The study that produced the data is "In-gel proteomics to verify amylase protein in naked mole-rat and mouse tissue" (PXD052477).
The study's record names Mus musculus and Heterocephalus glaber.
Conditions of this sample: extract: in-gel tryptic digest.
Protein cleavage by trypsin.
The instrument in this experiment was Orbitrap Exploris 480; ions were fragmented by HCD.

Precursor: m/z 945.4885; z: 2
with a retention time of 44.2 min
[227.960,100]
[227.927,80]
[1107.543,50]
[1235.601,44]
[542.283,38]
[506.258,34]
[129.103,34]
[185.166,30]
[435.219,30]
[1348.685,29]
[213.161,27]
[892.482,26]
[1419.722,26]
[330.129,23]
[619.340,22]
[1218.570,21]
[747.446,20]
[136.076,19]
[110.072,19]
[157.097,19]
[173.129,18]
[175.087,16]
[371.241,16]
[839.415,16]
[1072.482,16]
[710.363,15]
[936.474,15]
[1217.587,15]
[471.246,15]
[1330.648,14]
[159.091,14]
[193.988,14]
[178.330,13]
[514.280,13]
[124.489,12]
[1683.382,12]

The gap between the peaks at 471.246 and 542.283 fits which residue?
Spacing 71.037 -> alanine (A), residue mass 71.037.

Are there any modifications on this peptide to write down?
Yes, it carries carbamidomethylation on C8.

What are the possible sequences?
LVEEAIQC[Carbamidomethyl]AEKIASNSK
Probability: 0.99

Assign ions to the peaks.
435.22 y4, 506.26 y5, 619.34 y6, 747.45 y7, 1107.54 y10, 1235.60 y11, 1348.69 y12, 1419.72 y13, 710.36 y13++, 839.42 y15++, 213.16 b2, 471.25 b4, 542.28 b5, 129.10 y1-H2O, 1217.59 y11-H2O, 1218.57 y11-NH3, 185.17 a2, 936.47 precursor-H2O++, 330.13 int EEA

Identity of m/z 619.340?
The peak at m/z 619.340 belongs to y6, i.e. the last 6 residues (IASNSK), charge 1+.

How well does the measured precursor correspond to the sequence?
theoretical_mz=945.4855; error=+3.2 ppm.